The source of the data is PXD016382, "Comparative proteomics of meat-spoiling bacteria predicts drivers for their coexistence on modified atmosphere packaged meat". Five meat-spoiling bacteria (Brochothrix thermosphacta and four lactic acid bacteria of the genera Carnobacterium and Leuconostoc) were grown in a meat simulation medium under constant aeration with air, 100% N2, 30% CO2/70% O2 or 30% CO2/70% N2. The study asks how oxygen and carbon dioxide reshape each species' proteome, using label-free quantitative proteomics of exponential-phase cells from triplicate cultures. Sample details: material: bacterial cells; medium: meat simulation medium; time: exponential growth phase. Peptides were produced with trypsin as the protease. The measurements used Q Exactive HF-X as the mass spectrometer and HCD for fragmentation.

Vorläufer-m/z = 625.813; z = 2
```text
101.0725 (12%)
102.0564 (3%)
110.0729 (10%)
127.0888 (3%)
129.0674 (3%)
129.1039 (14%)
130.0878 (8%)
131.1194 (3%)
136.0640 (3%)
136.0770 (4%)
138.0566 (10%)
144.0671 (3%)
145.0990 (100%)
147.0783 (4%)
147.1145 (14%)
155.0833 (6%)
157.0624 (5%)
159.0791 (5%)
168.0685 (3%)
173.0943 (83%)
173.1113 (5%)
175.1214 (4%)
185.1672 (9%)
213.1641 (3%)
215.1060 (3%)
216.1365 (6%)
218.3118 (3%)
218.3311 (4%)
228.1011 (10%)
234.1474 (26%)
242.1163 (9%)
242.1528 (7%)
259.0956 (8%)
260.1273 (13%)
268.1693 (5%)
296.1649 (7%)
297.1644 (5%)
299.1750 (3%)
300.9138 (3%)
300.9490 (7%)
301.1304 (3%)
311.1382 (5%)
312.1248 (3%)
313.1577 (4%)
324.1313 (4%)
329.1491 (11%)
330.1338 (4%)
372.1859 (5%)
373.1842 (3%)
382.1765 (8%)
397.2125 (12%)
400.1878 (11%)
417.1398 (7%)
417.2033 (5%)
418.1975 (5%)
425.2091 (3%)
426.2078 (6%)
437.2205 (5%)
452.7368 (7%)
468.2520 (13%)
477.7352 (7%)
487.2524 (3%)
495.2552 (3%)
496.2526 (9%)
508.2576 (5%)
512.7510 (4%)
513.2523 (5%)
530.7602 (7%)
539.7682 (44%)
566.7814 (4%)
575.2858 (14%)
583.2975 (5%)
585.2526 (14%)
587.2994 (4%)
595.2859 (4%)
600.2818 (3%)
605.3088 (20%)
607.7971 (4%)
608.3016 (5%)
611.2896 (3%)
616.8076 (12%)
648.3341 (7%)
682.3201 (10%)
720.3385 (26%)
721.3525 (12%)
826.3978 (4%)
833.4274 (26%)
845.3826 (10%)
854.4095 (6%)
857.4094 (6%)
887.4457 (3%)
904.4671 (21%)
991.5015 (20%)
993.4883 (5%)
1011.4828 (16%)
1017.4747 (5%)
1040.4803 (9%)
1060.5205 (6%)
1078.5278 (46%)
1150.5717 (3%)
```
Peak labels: 147.11 is y1+ | 234.15 is y2+ | 397.21 is y3+ | 468.25 is y4+ | 605.31 is y5+ | 720.34 is y6+ | 833.43 is y7+ | 904.47 is y8+ | 452.74 is y8++ | 991.50 is y9+ | 496.25 is y9++ | 1078.53 is y10+ | 539.77 is y10++ | 575.29 is y11++ | 173.09 is b2+ | 260.13 is b3+ | 418.20 is b5+ | 854.41 is b9+ | 1017.47 is b10+ | 129.10 is y1-H2O+ | 130.09 is y1-NH3+ | 216.14 is y2-H2O+ | 587.30 is y5-H2O+ | 1060.52 is y10-H2O+ | 530.76 is y10-H2O++ | 155.08 is b2-H2O+ | 242.12 is b3-H2O+ | 329.15 is b4-H2O+ | 400.19 is b5-H2O+ | 145.10 is a2+ | 616.81 is parent-H2O++ | 159.08 is int. AS | 324.13 is int. DHA | 437.22 is int. AIDH | 110.07 is immonium H | 136.08 is immonium Y
Top hit: TASSAIDHAYSK 99%
Mods: none; Elemental formula: C53H83N15O20; Calculated mass: 1249.5939 Da; Share of listed intensity explained: 65%; Bond coverage: 11 of 11; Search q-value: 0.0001; From protein: Small ribosomal subunit protein bS20 (rpsT, A0AB35G214); Location: 52-63; Taxon: Leuconostoc gelidum